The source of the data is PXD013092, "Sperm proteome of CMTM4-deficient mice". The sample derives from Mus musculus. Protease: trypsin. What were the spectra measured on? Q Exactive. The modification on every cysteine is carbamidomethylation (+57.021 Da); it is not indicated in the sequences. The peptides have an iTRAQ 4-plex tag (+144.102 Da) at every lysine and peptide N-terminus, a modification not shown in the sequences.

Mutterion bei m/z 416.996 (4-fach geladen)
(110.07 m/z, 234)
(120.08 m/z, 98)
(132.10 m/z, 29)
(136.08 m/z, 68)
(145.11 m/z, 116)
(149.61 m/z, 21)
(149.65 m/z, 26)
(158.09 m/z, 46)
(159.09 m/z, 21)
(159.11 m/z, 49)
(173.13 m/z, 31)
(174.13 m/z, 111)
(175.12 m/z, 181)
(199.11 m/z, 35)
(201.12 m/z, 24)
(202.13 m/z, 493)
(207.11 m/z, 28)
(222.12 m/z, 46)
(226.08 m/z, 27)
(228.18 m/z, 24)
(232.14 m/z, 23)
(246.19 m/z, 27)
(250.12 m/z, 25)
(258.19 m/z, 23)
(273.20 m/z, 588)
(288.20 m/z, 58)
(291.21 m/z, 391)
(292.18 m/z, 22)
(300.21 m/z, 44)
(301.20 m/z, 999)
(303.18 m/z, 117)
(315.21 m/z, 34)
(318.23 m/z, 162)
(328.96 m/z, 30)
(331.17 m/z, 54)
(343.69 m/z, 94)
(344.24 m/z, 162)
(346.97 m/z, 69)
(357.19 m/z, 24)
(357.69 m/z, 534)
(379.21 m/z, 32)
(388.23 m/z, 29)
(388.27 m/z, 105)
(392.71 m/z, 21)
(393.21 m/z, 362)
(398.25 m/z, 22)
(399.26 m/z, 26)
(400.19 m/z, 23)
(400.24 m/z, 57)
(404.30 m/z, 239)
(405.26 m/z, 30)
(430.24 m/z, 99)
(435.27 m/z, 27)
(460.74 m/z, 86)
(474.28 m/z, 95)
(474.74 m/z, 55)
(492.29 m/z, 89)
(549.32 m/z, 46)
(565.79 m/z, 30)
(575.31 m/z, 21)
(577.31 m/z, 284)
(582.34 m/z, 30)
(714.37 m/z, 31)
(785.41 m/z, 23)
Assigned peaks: {"291.21": "y1 +K", "404.30": "y2 +L", "331.17": "b2 +AD", "430.24": "b3 +V", "577.31": "b4 +F", "714.37": "b5 +H", "357.69": "b5(2+)", "785.41": "b6 +A", "393.21": "b6(2+)", "474.74": "b7(2+) +Y", "273.20": "y1-H2O", "565.79": "b9-H2O(2+)", "303.18": "a2", "549.32": "a4", "110.07": "imm. H", "120.08": "imm. F", "136.08": "imm. Y", "145.11": "tag ion"}
Leading candidate: ADVFHAYLSLLK
Conf.: very strong, 99%
Chemical formula: C74[13C]6H125N17[15N]2O19
Calculated monoisotopic mass: 1663.9541 Da
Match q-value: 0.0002
Source protein: Cullin-associated NEDD8-dissociated protein 1 (Cand1, Q6ZQ38)
Protein positions: 392-403
Measured neutral mass: 1663.955 Da
Order not fixed by the main ion series: A1-D2, L8-L10